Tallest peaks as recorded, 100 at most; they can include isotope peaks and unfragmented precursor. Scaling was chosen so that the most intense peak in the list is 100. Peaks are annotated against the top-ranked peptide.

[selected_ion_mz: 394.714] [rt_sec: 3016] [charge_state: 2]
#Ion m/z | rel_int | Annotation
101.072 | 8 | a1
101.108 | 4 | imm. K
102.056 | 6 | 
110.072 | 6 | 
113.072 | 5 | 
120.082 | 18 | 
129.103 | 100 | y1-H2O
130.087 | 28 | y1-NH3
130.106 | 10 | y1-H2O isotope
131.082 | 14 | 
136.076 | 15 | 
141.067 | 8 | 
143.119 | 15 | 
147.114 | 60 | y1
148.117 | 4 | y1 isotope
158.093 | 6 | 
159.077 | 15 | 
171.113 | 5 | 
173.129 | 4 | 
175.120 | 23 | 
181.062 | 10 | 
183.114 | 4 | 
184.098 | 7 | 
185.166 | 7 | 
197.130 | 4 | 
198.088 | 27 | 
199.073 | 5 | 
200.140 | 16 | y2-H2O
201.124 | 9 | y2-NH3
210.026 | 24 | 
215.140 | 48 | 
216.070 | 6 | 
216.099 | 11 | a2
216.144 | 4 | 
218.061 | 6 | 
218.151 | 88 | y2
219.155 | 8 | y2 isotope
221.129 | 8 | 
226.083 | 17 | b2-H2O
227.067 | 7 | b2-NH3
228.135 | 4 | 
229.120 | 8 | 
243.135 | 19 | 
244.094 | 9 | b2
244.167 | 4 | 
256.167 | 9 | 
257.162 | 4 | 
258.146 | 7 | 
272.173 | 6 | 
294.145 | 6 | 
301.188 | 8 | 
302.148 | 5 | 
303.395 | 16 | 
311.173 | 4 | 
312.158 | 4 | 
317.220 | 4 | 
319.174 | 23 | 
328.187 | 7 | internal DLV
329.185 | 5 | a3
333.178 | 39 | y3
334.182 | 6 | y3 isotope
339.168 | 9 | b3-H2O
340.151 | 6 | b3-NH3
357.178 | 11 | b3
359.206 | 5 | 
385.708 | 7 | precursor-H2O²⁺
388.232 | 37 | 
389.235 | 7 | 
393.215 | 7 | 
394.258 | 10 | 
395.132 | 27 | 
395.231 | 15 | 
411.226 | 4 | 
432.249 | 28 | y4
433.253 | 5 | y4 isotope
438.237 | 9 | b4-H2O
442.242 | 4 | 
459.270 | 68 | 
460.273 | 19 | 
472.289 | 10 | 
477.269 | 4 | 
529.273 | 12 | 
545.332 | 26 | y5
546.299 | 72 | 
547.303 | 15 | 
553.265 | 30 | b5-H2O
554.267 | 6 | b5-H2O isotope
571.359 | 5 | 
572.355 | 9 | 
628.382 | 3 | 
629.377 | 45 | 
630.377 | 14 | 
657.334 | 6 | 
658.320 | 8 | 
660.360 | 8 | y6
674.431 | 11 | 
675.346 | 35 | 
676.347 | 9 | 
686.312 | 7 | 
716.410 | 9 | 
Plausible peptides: {"QDLVDAK": "high, 99%"}
Formula: C33H57N9O13
Intensity explained: 39%
Cleavages seen: 6 of 6
Protein: Mitochondrial transcription factor A, isoform B (TFAM, Q86BR8)
Protein positions: 162-168
Species: Drosophila melanogaster
Neutral mass: 787.413 Da

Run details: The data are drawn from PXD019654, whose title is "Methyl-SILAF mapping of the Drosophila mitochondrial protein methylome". Origin (species): Drosophila melanogaster. The protease here was trypsin. These are HCD spectra.